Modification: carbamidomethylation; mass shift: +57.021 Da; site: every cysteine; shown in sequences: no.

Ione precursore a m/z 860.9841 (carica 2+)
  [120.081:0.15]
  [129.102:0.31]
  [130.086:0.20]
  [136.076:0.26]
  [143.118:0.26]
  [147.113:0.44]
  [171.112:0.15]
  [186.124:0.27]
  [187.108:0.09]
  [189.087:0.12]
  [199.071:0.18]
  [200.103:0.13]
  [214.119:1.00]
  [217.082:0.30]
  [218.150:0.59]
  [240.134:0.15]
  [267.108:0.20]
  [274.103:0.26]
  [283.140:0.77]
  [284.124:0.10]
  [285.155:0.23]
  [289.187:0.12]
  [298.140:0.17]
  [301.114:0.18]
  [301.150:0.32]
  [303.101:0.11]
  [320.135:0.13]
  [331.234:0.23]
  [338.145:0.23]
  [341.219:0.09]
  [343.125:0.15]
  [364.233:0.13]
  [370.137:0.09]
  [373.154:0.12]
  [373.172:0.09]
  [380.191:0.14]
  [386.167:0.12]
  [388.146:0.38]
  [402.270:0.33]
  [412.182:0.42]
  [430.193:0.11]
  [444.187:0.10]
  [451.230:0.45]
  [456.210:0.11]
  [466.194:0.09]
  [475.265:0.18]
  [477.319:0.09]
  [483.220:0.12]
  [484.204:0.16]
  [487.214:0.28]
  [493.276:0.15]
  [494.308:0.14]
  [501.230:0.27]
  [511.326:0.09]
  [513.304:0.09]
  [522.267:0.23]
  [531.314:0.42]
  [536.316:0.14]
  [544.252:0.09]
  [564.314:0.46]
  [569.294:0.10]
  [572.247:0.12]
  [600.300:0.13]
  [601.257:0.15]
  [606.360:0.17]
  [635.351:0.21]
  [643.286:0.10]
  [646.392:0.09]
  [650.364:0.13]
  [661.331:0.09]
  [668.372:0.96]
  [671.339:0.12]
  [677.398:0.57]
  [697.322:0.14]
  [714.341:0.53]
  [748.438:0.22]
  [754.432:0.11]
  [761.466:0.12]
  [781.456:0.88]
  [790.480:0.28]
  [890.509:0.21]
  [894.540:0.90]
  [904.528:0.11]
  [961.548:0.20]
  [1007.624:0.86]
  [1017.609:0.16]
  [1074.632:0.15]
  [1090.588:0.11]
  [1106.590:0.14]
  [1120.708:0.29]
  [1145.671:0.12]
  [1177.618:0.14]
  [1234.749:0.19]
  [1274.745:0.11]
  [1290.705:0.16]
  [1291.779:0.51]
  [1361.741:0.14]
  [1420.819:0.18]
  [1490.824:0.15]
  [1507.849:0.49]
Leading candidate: (carb)-AVSEGNLLLLHEALAK
Probability correct: 99%
Mods: carbamylation on the N-terminus | Chemical formula: C76H129N21O24 | Theoretical neutral mass: 1719.9519 Da | Backbone bonds with an ion: 14 of 15 | Protein match: PCI domain-containing protein 2 (PCID2, Q5JVF3) | Order not fixed by the main ion series: A1-V2
Peak assignments:
y1-18	129.102
y1-17	130.086
y1	147.113
a2	186.124
internal VS	187.108
internal SE-28	189.087
internal SE-18	199.071
b2	214.119
internal SE	217.082
y2	218.150
internal HE	267.108
internal SEG	274.103
b3-18	283.140
internal GNL	285.155
internal EGN	301.114
b3	301.150
internal HEA-18	320.135
y3	331.234
internal HEA	338.145
internal NLL	341.219
internal LLH	364.233
internal VSEG	373.172
internal LHE	380.191
internal SEGN	388.146
y4	402.270
b4-18	412.182
b4	430.193
internal LHEA	451.230
internal LLLH	477.319
b5	487.214
internal LLHE	493.276
y5-18	513.304
y5	531.314
b6	601.257
y12(2+)	646.392
y6-18	650.364
y6	668.372
b7-17	697.322
b7	714.341
y14(2+)	754.432
y7	781.456
y8	894.540
y9	1007.624
y10	1120.708
y11	1234.749
y12-17	1274.745
y12	1291.779
y13	1420.819
y14-17	1490.824
y14	1507.849

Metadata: The sample was taken from Homo sapiens. Experimental condition: clinical group: histologically normal; time: adult; material: CD4+ T cells; extract: basic reversed-phase peptide fractionation; method: basic reversed-phase fractionation, LTQ Orbitrap Elite; fraction: 15. The digesting enzyme was trypsin. Fragmentation type: HCD.